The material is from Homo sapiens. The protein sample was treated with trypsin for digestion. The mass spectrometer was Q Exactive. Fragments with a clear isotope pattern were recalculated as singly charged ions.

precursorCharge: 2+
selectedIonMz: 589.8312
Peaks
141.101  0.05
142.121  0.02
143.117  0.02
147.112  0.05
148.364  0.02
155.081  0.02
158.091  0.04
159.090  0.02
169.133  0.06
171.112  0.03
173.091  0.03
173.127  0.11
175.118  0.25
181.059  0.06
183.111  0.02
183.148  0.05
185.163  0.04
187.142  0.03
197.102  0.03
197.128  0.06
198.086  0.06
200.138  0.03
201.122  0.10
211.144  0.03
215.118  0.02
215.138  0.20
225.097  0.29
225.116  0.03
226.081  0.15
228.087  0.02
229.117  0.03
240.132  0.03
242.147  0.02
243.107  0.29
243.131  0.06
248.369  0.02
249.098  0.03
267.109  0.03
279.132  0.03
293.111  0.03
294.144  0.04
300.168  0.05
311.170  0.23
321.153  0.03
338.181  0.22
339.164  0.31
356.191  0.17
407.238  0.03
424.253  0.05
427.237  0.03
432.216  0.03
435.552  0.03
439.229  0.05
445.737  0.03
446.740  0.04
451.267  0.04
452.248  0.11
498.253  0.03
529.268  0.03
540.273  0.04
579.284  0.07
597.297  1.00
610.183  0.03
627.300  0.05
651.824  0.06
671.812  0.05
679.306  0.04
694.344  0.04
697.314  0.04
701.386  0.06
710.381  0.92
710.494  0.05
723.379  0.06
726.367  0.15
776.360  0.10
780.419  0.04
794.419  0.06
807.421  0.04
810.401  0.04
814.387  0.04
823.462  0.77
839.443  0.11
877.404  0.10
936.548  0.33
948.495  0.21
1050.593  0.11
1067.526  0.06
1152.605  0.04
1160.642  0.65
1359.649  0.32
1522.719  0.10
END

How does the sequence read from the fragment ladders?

The precursor at m/z 589.8312, charge 2+, has a neutral mass of 1177.648 Da.

In the y series, reading runs from the C-terminus and begins at water plus a proton (19.018):
y1 175.118: +156.100 = R
y2 338.181: +163.063 = Y
y3 439.229: +101.048 = T
y4 540.273: +101.044 = T
y5 597.297: +57.024 = G
y6 710.381: +113.084 = L/I
y7 823.462: +113.081 = L/I
y8 936.548: +113.086 = L/I
y9 1050.593: +114.045 = N
Last y ion to whole peptide (MH+): 128.06 = Q

Reading the b ions from the N-terminus, with a proton (1.007) as the start:
b2 243.107: +242.100 = a gap consistent with N + Q
b3 356.191: +113.084 = L/I

Matched peptide: QNILLGTTYR. Calculated mass: 1177.646 Da. Caveat: nothing in these steps tells L from I.

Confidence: 0.99
Ions assigned:
ion	m/z
y(1)+	175.118
y(2)+	338.181
y(3)+	439.229
y(4)+	540.273
y(5)+	597.297
y(6)+	710.381
y(7)+	823.462
y(8)+	936.548
y(9)+	1050.593
b(2)+	243.107
b(3)+	356.191
y(1)-NH3+	158.091
y(2)-NH3+	321.153
y(5)-H2O+	579.284
b(2)-H2O+	225.097
b(2)-NH3+	226.081
b(3)-NH3+	339.164
b(4)-H2O+	451.267
b(4)-NH3+	452.248
int LG-CO	143.117
int LG	171.112